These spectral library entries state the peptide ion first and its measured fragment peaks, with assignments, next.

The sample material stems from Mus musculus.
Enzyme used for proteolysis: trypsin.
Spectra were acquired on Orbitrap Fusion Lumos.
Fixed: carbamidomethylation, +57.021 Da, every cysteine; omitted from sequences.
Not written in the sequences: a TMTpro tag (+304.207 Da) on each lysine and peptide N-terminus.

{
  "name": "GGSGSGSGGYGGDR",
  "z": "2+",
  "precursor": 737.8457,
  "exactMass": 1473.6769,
  "mzs": [1345.550, 1318.559, 1314.546, 1300.540, 1297.526, 1296.538, 1288.550, 1283.531, 1279.520, 1271.533, 1257.525, 1245.519, 1243.512, 1227.499, 1170.476, 1162.471, 1144.449, 1113.454, 1056.434, 1043.506, 969.400, 912.380, 908.438, 851.417, 825.347, 794.395, 768.326, 707.364, 681.295, 664.268, 650.342, 624.273, 607.247, 567.252, 563.311, 550.225, 506.289, 419.257, 404.189, 387.162, 362.236, 330.141, 305.214, 273.119, 255.108, 230.170, 175.119, 158.092, 136.075, 112.087],
  "intensities": [7, 100, 21, 24, 3, 1, 2, 4, 1, 2, 4, 5, 1, 2, 3, 3, 8, 3, 1, 1, 3, 2, 4, 1, 2, 2, 1, 1, 2, 1, 1, 2, 1, 1, 1, 1, 1, 1, 2, 3, 2, 2, 2, 2, 1, 4, 15, 3, 3, 1],
  "label": ["", "", "", "", "", "", "", "", "", "", "", "", "", "", "", "", "", "y13+", "y12+", "", "y11+", "y10+", "b9+", "b8+", "y9+", "b7+", "y8+", "b6+", "y7+", "y7-NH3+", "b5+", "y6+", "y6-NH3+", "y5+", "b4+", "y5-NH3+", "b3+", "b2+", "y4+", "y4-NH3+", "b1+", "y3-NH3+", "tag ion", "y2-NH3+", "", "", "y1+", "y1-NH3+", "immonium Y", "immonium R-NH3"]
}
Chance of being right: 99%

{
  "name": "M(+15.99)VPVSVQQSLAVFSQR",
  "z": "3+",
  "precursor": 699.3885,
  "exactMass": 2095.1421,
  "mzs": [1349.714, 1262.683, 1163.614, 1146.589, 1145.605, 1128.574, 1061.594, 1035.555, 1018.532, 1017.544, 997.594, 933.537, 915.527, 907.497, 905.543, 834.470, 820.465, 816.459, 770.472, 752.461, 747.438, 719.443, 707.382, 683.439, 648.370, 636.345, 564.403, 551.317, 550.315, 547.374, 537.277, 523.322, 520.251, 511.249, 487.319, 452.249, 451.319, 404.282, 390.208, 388.287, 388.251, 373.182, 326.145, 323.224, 305.214, 286.150, 284.160, 266.149, 257.124, 240.097, 239.113, 230.169, 228.134, 216.097, 197.128, 187.107, 175.118, 169.133, 159.112, 159.091, 158.092, 136.075, 120.080, 110.071],
  "intensities": [5, 3, 18, 11, 4, 4, 6, 28, 8, 4, 3, 12, 7, 40, 4, 32, 23, 34, 7, 5, 31, 10, 42, 8, 10, 21, 5, 100, 4, 4, 23, 14, 4, 4, 23, 35, 19, 4, 10, 4, 10, 4, 4, 6, 10, 4, 7, 18, 7, 5, 4, 8, 5, 5, 4, 5, 14, 11, 9, 3, 3, 6, 10, 7],
  "label": ["y12+", "y11+", "y10+", "y10-NH3+", "y10-H2O+", "", "b7+", "y9+", "y9-NH3+", "y9-H2O+", "b7-CH4SO+", "b6+", "b6-H2O+", "y8+", "a6+", "b5+", "y7+", "b5-H2O+", "b5-CH4SO+", "", "b4+", "a4+", "y6+", "b4-CH4SO+", "b3+", "y5+", "", "b2+", "", "", "y4+", "a2+", "y4-NH3+", "", "b2-CH4SO+", "b1+", "", "", "y3+", "", "", "y3-NH3+", "", "", "tag ion", "y2-NH3+", "internal PVS", "internal PVS-H2O", "internal QQ", "", "", "", "internal VQ", "internal QS", "internal VP", "internal VS", "y1+", "internal VP-CO", "internal VS-CO", "", "y1-NH3+", "", "immonium F", ""]
}
Chance of being right: 99%

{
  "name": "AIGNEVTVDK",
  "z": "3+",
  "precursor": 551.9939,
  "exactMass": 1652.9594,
  "mzs": [1515.812, 1496.888, 1193.592, 971.547, 888.509, 878.435, 789.441, 776.353, 766.462, 761.445, 749.392, 746.435, 665.414, 661.325, 660.399, 659.438, 635.403, 632.405, 622.336, 618.377, 617.393, 604.325, 566.346, 565.362, 548.371, 547.339, 546.356, 538.351, 519.342, 508.341, 489.335, 468.277, 451.319, 434.256, 433.273, 420.241, 418.298, 404.282, 395.224, 390.303, 388.287, 376.251, 364.250, 348.256, 338.182, 336.145, 323.224, 322.187, 305.214, 285.134, 257.139, 248.193, 232.176, 230.170, 201.123, 183.149, 183.112, 175.118, 173.128, 172.071, 158.092, 136.075, 120.080, 110.071],
  "intensities": [5, 12, 5, 12, 6, 7, 76, 6, 28, 18, 13, 10, 25, 9, 58, 6, 8, 6, 9, 14, 6, 6, 68, 13, 5, 24, 46, 7, 5, 7, 39, 7, 100, 5, 11, 6, 22, 6, 10, 5, 19, 42, 5, 9, 5, 6, 32, 11, 36, 9, 10, 6, 6, 36, 7, 5, 7, 28, 21, 6, 8, 16, 18, 46],
  "label": ["", "", "", "b7-H2O+", "b6+", "", "b5+", "", "y4+", "a5+", "", "", "y3+", "", "b4+", "", "", "a4+", "", "", "", "", "y2+", "", "", "", "b3+", "", "", "", "b2+", "", "y1+", "", "y5++", "", "", "", "", "", "", "b1+", "", "a1+", "", "", "", "", "tag ion", "", "", "", "", "", "internal VT", "", "internal VT-H2O", "", "internal VT-CO", "internal GN", "", "", "", ""]
}
Chance of being right: 99%